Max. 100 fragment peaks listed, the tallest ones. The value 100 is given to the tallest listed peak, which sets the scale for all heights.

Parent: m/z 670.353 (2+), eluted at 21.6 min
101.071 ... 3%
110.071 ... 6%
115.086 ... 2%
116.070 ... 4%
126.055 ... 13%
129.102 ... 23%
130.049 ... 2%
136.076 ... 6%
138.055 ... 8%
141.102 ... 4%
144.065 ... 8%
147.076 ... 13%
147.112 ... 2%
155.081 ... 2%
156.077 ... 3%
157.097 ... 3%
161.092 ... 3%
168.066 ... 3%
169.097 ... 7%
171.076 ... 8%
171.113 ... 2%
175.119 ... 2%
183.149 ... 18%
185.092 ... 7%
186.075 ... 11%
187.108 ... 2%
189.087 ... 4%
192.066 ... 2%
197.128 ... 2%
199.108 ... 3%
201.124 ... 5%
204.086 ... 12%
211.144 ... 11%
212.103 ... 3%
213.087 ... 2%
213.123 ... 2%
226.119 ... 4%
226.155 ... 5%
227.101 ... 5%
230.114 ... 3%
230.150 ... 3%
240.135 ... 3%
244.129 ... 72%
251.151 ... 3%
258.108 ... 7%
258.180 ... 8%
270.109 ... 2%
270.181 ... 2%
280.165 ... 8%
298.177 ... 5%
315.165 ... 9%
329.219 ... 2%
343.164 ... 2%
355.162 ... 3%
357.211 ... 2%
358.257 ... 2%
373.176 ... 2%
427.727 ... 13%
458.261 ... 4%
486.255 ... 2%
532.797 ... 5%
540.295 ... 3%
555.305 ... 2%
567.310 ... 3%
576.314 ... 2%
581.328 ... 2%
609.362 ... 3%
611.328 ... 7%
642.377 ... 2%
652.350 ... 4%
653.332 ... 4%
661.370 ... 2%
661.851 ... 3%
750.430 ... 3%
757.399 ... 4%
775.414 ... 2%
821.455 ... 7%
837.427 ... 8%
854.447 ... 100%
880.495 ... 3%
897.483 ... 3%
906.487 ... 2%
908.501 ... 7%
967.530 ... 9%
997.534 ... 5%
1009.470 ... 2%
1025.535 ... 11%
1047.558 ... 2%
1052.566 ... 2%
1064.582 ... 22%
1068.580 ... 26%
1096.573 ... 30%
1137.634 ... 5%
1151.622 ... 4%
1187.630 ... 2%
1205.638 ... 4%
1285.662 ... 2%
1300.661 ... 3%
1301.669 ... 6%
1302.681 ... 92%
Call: TSSPLPSRAQAPQ 99%
Modifications: none
Elemental formula: C56H94N18O20
Theoretical neutral mass: 1338.6892 Da
Bonds covered: 9 of 12
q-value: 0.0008
From protein: Extensin-like isoform X1 (LOC103514102, A0A3Q0J3G4)
Location: 284-296
Species: Diaphorina citri
Stretches of unproven order: T1-S2, S7-A9
Interpreted peaks: 854.45 [y8], 244.13 [y2], 1096.57 [b11], 1068.58 [a11], 1064.58 [y10], 183.15 [int PL-28], 147.08 [y1], 427.73 [y8^2+], 1025.54 [b10], 211.14 [int PL], 315.17 [y3], 967.53 [y9], 171.08 [b2-18], 280.17 [int SPL-18], 837.43 [y8-17], 185.09 [int SP], 258.11 [b3-18], 611.33 [int PSRAQA], 169.10 [int AP], 298.18 [int SPL], 532.80 [y10^2+], 227.10 [y2-17], 1151.62 [y11], 189.09 [b2], 141.10 [int AP-28], 226.12 [y2-18], 757.40 [y7], 653.33 [y6-17], 458.26 [a5], 101.07 [imm(Q)], 355.16 [b4-18], 161.09 [a2], 157.10 [int SP-28], 567.31 [y11-18^2+], 897.48 [b9], 373.18 [b4], 576.31 [y11^2+], 1047.56 [y10-17], 486.26 [b5], 130.05 [y1-17]

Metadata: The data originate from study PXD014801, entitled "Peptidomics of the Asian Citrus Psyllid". organism=Diaphorina citri. Keep in mind that nobody digested this sample with a protease before measuring it. MS used: Orbitrap Fusion Lumos.